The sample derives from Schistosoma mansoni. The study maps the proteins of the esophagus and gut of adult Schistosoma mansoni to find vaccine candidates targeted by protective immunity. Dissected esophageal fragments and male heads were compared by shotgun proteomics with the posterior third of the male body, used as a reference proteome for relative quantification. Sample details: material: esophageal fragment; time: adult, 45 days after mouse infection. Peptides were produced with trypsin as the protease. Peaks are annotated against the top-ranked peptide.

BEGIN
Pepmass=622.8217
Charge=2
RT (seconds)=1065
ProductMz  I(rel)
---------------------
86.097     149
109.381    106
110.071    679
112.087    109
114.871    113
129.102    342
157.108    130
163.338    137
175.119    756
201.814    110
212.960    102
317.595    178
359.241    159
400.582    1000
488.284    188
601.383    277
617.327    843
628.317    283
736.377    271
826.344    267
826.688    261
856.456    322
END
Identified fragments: 86.097 (Imm-L/I); 112.087 (Imm-R-NH3); 157.108 (y(1)-H2O+); 175.119 (y(1)+); 359.241 (y(3)+); 488.284 (y(4)+); 617.327 (y(5)+); 628.317 (b(5)+)
Rank 1: RRAEDEELAR, probable
Elemental formula: C49H85N19O19
Calculated mass: 1243.6269 Da
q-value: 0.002
Species: Schistosoma mansoni
Precursor neutral mass: 1243.629 Da